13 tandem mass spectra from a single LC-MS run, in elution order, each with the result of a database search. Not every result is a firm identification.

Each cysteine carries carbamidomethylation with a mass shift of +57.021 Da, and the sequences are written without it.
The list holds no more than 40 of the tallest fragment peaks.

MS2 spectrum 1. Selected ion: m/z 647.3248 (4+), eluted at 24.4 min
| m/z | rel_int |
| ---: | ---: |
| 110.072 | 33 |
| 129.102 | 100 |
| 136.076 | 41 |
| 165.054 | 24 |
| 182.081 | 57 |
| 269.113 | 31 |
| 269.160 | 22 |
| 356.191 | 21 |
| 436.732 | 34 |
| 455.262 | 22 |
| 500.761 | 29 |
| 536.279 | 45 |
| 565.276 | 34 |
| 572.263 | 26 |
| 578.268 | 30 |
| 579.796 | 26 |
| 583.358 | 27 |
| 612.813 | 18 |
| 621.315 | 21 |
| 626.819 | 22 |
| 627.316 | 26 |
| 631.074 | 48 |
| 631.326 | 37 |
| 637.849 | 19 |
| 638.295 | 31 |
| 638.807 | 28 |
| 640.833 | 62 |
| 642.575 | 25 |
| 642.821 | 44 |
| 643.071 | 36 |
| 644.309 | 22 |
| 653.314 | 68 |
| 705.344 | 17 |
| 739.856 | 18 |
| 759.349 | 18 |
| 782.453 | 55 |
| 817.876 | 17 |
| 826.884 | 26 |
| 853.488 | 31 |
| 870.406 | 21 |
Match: KKERNTDQASM[+15.9949]PDNTAAQKVSHL picked at isotope +1
Posterior probability: 0.99
Competing matches: none
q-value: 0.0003
Labelled peaks: [(110.072, "Imm-H"), (129.102, "b2++"), (269.160, "y2"), (356.191, "y3"), (436.732, "b7++"), (455.262, "y4"), (500.761, "b8++"), (536.279, "b9++"), (578.268, "b15+++"), (579.796, "b10++"), (583.358, "y5"), (631.074, "p-CH4SO++++"), (631.326, "p-CH4SO++++ M+1"), (640.833, "y12++"), (642.575, "p-H2O++++"), (642.821, "p-NH3++++"), (643.071, "p-NH3++++ M+1"), (644.309, "b11-H2O++"), (653.314, "b11++"), (705.344, "y13-H2O++"), (759.349, "b13++"), (782.453, "y7"), (853.488, "y8")]

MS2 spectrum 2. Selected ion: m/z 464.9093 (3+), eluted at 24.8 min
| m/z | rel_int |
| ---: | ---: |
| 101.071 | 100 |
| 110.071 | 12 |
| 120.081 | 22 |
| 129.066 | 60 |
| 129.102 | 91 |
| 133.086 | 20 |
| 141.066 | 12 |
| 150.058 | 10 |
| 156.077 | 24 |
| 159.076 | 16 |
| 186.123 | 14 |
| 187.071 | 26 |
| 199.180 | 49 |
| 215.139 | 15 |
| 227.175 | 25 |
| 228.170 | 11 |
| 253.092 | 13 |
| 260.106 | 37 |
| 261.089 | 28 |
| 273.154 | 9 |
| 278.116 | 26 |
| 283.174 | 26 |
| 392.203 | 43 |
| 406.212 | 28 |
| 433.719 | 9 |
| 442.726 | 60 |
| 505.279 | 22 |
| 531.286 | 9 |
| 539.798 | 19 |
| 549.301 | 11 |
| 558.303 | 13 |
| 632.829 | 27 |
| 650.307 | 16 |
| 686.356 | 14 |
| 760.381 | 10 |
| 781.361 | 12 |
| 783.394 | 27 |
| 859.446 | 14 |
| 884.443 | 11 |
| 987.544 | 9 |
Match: GAGESGKSTIVKQM
Posterior probability: 0.90
Competing matches: none
Precursor error: -1.3 ppm; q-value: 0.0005
Labelled peaks: [(101.071, "a2"), (129.066, "b2"), (150.058, "y1"), (260.106, "y2-H2O"), (261.089, "y2-NH3"), (273.154, "int SGK"), (278.116, "y2"), (406.212, "y3"), (505.279, "y4"), (531.286, "y10-NH3++"), (539.798, "y10++"), (549.301, "b12-H2O++"), (558.303, "b12++"), (632.829, "y12++")]

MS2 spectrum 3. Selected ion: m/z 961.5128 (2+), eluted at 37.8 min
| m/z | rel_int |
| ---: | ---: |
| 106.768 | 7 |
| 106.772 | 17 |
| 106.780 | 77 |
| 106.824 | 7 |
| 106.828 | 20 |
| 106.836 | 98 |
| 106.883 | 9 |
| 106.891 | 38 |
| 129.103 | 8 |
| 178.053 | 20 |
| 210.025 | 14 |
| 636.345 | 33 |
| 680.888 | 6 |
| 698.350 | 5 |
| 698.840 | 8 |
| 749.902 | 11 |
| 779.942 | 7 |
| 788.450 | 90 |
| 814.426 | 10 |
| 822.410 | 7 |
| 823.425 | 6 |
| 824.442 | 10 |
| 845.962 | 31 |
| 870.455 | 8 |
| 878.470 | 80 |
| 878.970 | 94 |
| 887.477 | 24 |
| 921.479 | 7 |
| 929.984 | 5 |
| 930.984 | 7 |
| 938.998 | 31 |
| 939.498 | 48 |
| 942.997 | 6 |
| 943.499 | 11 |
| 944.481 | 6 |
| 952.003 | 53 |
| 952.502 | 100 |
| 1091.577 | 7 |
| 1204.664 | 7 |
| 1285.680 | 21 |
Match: TEDSKRIAVVGEGREKF picked at isotope +1
Posterior probability: 0.99
Competing matches: none
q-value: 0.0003
Labelled peaks: [(636.345, "y5"), (680.888, "y12++"), (749.902, "b14++"), (779.942, "y14-NH3++"), (788.450, "y14++"), (814.426, "b15++"), (822.410, "y7"), (845.962, "y15++"), (878.470, "b16++"), (878.970, "b16++ M+1"), (921.479, "y8"), (952.003, "p-H2O++"), (952.502, "p-NH3++"), (1091.577, "y10"), (1204.664, "y11"), (1285.680, "b12")]

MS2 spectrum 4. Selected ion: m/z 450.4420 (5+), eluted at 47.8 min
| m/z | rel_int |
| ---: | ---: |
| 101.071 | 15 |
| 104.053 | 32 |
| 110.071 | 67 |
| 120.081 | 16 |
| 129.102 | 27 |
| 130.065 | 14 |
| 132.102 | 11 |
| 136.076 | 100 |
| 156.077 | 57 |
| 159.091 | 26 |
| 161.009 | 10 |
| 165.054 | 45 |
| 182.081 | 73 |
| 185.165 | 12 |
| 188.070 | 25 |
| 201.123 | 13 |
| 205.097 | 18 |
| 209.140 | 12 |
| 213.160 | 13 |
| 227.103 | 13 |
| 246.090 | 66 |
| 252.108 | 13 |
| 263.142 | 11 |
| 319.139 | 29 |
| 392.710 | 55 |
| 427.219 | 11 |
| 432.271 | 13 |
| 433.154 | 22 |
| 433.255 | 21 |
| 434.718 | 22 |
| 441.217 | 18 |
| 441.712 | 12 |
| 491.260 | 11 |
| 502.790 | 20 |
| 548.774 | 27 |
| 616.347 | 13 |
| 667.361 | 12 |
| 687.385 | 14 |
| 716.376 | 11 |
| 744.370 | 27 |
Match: GAIVRQKNHPMTPEAVKANW picked at isotope +1
Posterior probability: 0.60
Competing matches: none
Labelled peaks: [(101.071, "a2"), (104.053, "Imm-M"), (110.071, "Imm-H"), (159.091, "Imm-W"), (205.097, "y1"), (319.139, "y2"), (502.790, "b9++"), (667.361, "b12++")]

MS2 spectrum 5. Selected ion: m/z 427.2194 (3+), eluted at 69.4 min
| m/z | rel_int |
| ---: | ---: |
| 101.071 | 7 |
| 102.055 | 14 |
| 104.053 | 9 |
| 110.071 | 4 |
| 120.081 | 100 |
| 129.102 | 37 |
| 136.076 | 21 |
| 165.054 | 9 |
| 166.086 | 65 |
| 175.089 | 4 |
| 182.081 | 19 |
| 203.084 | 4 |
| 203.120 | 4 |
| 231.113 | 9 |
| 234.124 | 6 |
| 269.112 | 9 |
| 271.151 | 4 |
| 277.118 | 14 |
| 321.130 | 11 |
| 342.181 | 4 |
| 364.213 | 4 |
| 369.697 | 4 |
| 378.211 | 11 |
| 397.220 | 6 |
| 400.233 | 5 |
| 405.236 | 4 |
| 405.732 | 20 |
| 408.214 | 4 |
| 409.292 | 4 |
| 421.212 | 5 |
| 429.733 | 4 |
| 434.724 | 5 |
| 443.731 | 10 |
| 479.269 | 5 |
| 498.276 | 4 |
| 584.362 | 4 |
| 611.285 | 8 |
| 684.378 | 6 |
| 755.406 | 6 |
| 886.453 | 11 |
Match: RKN[+0.9840]GVQAMVEF
Posterior probability: 0.95
Competing matches: none
Precursor error: -2.1 ppm; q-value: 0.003
Labelled peaks: [(101.071, "Imm-Q"), (102.055, "Imm-E"), (104.053, "Imm-M"), (120.081, "Imm-F"), (166.086, "y1"), (175.089, "int AM-CO"), (203.084, "int AM"), (277.118, "y2-H2O"), (369.697, "b7-NH3++"), (378.211, "b7++"), (400.233, "b3"), (421.212, "p-H2O+++"), (434.724, "b8-H2O++"), (443.731, "b8++"), (684.378, "b6"), (886.453, "b8")]

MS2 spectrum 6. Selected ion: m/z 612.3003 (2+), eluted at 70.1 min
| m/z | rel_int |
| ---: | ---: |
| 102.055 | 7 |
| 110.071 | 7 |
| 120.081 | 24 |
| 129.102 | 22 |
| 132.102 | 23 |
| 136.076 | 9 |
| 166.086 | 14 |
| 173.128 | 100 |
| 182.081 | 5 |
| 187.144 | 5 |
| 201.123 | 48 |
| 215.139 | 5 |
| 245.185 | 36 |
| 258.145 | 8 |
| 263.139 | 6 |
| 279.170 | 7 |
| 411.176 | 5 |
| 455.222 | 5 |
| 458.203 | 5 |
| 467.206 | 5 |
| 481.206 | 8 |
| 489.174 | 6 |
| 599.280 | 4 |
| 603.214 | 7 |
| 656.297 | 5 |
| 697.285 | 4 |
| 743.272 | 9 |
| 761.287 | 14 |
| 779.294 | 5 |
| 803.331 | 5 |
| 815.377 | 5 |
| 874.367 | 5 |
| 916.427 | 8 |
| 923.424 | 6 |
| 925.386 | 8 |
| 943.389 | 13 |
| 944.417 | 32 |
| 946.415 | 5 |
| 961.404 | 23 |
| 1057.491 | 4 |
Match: SLGGGTGSGM[+15.9949]GTLL
Posterior probability: 0.90
Competing matches: none
Precursor error: -0.2 ppm; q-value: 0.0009
Labelled peaks: [(132.102, "y1"), (173.128, "a2"), (187.144, "int TL-CO"), (201.123, "b2"), (215.139, "int TL"), (245.185, "y2"), (258.145, "b3"), (455.222, "b6-H2O"), (599.280, "b8-H2O"), (656.297, "b9-H2O"), (803.331, "b10-H2O"), (961.404, "b12-H2O")]

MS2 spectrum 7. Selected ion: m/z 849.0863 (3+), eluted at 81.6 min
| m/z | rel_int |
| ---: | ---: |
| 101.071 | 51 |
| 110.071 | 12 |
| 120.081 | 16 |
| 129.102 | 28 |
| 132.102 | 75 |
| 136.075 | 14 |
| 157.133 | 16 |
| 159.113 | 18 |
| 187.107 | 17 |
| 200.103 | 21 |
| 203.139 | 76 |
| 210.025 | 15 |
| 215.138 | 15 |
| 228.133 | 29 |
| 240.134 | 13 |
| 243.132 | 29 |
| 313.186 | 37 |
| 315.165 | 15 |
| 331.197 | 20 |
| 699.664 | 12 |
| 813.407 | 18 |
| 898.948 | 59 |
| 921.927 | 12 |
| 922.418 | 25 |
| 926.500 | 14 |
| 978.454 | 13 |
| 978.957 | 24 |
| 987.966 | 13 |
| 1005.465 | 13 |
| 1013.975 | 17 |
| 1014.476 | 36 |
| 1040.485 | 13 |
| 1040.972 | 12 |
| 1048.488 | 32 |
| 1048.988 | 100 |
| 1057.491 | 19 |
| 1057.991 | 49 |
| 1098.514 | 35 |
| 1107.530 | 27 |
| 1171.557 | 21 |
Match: IEEKNQALNTDNYGHDLASVQAL picked at isotope +2
Posterior probability: 0.85
Competing matches: none
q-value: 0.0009
Labelled peaks: [(101.071, "Imm-Q"), (110.071, "Imm-H"), (132.102, "y1"), (136.075, "Imm-Y"), (159.113, "int SV-CO"), (187.107, "int SV"), (200.103, "int QA"), (203.139, "y2"), (215.138, "a2"), (228.133, "int LN"), (243.132, "b2"), (313.186, "y3-H2O"), (315.165, "int SVQ"), (331.197, "y3"), (813.407, "b7"), (926.500, "b8"), (978.454, "b17++"), (978.957, "b17++ M+1"), (1005.465, "b18-NH3++"), (1013.975, "b18++"), (1014.476, "b18++ M+1"), (1048.488, "b19-H2O++"), (1048.988, "b19-H2O++ M+1"), (1057.491, "b19++"), (1057.991, "b19++ M+1"), (1098.514, "b20-NH3++")]

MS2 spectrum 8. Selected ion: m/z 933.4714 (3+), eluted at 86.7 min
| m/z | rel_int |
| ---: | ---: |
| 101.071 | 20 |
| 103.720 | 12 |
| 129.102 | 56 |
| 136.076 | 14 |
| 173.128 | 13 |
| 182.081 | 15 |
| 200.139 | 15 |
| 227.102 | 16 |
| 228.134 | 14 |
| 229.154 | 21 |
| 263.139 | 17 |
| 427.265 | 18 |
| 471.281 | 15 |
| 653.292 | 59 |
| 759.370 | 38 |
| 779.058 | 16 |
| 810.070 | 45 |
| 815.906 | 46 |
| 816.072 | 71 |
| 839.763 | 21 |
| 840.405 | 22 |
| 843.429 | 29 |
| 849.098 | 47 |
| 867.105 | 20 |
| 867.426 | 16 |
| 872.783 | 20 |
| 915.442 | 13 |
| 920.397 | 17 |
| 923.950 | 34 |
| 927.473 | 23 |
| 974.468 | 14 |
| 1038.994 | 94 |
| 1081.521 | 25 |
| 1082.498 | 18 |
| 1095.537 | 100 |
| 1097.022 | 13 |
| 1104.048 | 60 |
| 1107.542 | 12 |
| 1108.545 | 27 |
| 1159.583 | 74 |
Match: RVEYQEDRNDLVISETELKQVAY picked at isotope +1
Posterior probability: 0.90
Competing matches: none
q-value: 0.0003
Labelled peaks: [(101.071, "Imm-Q"), (136.076, "Imm-Y"), (182.081, "y1"), (200.139, "int QV-CO"), (228.134, "int QV"), (427.265, "int KQVA"), (653.292, "b10++"), (759.370, "b12++"), (815.906, "b13++"), (915.442, "b15-NH3++"), (923.950, "b15++"), (974.468, "b16++"), (1038.994, "b17++"), (1095.537, "b18++"), (1159.583, "b19++")]

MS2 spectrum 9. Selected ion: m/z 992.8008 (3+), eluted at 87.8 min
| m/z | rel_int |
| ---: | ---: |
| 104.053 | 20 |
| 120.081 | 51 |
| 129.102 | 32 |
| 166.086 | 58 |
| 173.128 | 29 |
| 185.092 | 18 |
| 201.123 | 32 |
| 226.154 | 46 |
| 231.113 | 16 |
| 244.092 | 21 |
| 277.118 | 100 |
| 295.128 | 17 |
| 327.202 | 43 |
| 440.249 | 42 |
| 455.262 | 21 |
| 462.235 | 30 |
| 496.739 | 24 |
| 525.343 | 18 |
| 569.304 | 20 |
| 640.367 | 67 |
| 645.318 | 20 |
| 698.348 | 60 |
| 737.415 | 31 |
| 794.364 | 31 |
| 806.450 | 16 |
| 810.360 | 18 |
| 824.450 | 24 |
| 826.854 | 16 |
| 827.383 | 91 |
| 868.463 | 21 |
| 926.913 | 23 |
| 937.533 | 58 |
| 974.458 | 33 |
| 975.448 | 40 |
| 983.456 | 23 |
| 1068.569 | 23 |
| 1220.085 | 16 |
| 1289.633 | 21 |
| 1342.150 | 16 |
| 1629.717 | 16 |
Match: LSPKVDPSLMEDSDDGPSLPTKQNEEF picked at isotope +1
Posterior probability: 0.99
Competing matches: none
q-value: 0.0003
Labelled peaks: [(104.053, "Imm-M"), (120.081, "Imm-F"), (166.086, "y1"), (173.128, "a2"), (185.092, "int SP"), (201.123, "b2"), (226.154, "int PK"), (244.092, "int NE"), (277.118, "y2-H2O"), (295.128, "y2"), (327.202, "int PTK"), (440.249, "int PKVD"), (455.262, "int PTKQ"), (496.739, "y8++"), (525.343, "b5"), (569.304, "int PTKQN"), (640.367, "b6"), (645.318, "y11++"), (698.348, "int PTKQNE"), (737.415, "b7"), (794.364, "y6"), (806.450, "b8-H2O"), (824.450, "b8"), (926.913, "b18-H2O++"), (937.533, "b9"), (974.458, "y8-H2O"), (975.448, "y8-NH3"), (983.456, "b19-H2O++"), (1068.569, "b10"), (1289.633, "y11"), (1629.717, "b15")]

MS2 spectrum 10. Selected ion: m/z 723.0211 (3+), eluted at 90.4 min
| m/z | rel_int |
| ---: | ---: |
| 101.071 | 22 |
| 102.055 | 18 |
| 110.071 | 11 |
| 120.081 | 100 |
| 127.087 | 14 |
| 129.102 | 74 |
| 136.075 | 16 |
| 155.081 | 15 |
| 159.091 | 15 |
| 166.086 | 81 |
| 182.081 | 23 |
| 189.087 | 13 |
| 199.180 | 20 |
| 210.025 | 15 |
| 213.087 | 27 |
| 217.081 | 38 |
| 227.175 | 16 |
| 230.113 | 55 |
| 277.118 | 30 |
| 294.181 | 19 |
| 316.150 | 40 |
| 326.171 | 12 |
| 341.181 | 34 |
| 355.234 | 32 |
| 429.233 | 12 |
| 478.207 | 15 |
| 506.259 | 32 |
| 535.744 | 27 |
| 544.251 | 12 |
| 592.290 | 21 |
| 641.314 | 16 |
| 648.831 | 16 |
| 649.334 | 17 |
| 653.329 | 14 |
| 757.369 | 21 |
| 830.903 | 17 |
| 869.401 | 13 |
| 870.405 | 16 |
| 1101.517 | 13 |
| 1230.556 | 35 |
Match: GPTKDRANDDLLSEFPDKF picked at isotope +2
Posterior probability: 0.90
Competing matches: none
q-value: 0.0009
Labelled peaks: [(102.055, "Imm-E"), (120.081, "Imm-F"), (127.087, "a2"), (155.081, "b2"), (166.086, "y1"), (294.181, "y2"), (341.181, "int PDK"), (429.233, "int DLLS"), (506.259, "y4"), (535.744, "b10++"), (592.290, "b11++"), (648.831, "b12++"), (649.334, "b12++ M+1"), (653.329, "y5"), (869.401, "y7"), (870.405, "b16-NH3++")]

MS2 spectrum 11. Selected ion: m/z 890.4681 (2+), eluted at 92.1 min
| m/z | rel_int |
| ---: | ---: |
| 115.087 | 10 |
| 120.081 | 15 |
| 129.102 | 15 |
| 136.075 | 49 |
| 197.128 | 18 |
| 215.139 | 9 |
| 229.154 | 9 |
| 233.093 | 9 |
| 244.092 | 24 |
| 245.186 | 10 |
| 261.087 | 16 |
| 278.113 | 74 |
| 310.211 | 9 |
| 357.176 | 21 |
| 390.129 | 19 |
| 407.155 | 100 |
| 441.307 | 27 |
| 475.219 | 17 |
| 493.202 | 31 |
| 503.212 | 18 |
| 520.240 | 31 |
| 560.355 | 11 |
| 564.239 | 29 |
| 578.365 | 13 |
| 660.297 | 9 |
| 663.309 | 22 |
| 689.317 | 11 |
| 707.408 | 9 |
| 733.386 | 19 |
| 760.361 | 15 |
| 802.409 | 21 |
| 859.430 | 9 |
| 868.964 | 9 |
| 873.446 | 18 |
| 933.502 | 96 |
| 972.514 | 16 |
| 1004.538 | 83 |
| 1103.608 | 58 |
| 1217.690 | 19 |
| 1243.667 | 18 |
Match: YNELR[+0.9840]VAPEEHPVLL
Posterior probability: 0.90
Competing matches: none
Precursor error: +0.8 ppm; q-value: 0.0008
Labelled peaks: [(136.075, "Imm-Y"), (197.128, "int PV"), (244.092, "int NE"), (245.186, "y2"), (261.087, "b2-NH3"), (278.113, "b2"), (310.211, "int PVL"), (357.176, "int NEL"), (390.129, "b3-NH3"), (407.155, "b3"), (441.307, "y4"), (493.202, "int PEEH"), (503.212, "b4-NH3"), (520.240, "b4"), (578.365, "y5"), (660.297, "b5-NH3"), (707.408, "y6"), (933.502, "y8"), (1004.538, "y9"), (1103.608, "y10"), (1243.667, "y11-NH3")]

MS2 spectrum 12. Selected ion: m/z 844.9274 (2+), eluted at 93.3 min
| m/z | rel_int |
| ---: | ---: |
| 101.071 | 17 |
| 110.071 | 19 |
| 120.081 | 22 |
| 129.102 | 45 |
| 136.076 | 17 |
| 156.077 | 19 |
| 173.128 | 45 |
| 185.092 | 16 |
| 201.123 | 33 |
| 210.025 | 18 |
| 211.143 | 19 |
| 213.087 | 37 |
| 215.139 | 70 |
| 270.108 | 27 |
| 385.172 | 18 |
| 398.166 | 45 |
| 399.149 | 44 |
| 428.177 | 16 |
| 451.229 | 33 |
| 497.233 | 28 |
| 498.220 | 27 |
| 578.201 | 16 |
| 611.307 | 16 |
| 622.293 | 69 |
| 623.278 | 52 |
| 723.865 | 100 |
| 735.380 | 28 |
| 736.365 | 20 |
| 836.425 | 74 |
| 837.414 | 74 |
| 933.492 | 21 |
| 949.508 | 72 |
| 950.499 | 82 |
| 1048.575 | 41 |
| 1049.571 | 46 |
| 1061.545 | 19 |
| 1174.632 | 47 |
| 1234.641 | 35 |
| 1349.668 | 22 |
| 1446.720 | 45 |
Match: ELPDGQ[+0.9840]VITIGNERF
Posterior probability: 0.65
Competing matches: ELPDGQVITIGN[+0.9840]ERF, 0.30
The peaks do not settle the modification site.
Labelled peaks (best match): [(120.081, "Imm-F"), (185.092, "int PD-CO"), (211.143, "int LP"), (213.087, "int PD"), (215.139, "a2"), (270.108, "int PDG"), (399.149, "int PDGQ[+0.9840]"), (451.229, "y3"), (498.220, "int PDGQ[+0.9840]V"), (611.307, "int PDGQ[+0.9840]VI"), (622.293, "y5"), (723.865, "y13++"), (735.380, "y6"), (836.425, "y7"), (949.508, "y8"), (1048.575, "y9"), (1049.571, "y9 M+1"), (1234.641, "y11"), (1349.668, "y12"), (1446.720, "y13")]

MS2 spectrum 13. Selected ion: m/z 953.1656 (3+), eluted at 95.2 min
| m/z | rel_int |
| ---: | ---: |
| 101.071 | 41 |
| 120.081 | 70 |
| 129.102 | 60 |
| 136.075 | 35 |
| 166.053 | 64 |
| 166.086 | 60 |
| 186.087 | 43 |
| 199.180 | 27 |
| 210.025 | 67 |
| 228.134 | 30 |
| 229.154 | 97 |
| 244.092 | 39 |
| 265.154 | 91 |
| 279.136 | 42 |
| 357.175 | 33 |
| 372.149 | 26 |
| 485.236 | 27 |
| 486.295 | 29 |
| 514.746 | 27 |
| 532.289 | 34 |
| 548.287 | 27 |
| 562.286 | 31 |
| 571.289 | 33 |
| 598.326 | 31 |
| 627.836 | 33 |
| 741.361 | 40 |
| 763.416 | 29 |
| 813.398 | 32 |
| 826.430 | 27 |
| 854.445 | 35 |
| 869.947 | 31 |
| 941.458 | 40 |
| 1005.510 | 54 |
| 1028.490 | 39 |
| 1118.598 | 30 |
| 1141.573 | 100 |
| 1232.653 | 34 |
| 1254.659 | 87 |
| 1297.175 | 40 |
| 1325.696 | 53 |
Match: IRQQNWDSLIAGDQLINQKNAGQVF picked at isotope +1
Posterior probability: 0.99
Competing matches: none
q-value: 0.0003
Labelled peaks: [(101.071, "Imm-Q"), (120.081, "Imm-F"), (166.086, "y1"), (186.087, "int NA"), (228.134, "int IN"), (244.092, "int DQ"), (265.154, "y2"), (357.175, "int DQL"), (372.149, "int AGDQ"), (514.746, "b8++"), (562.286, "b9-H2O++"), (571.289, "b9++"), (627.836, "b10++"), (763.416, "y7"), (813.398, "b14++"), (826.430, "b6"), (869.947, "b15++"), (941.458, "b7"), (1005.510, "y9"), (1028.490, "b8"), (1118.598, "y10"), (1141.573, "b9"), (1232.653, "b22++"), (1254.659, "b10"), (1325.696, "b11")]

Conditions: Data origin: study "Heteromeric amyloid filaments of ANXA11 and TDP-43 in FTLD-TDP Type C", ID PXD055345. Taxon: Homo sapiens. Sample conditions: material: prefrontal cortex, sarkosyl-insoluble filament extract; clinical group: FTLD-TDP type C; extract: sarkosyl-insoluble, chymotrypsin digest; fraction: 2. The protease here was chymotrypsin. The mass spectrometer used was Q Exactive Plus, with HCD as the fragmentation method.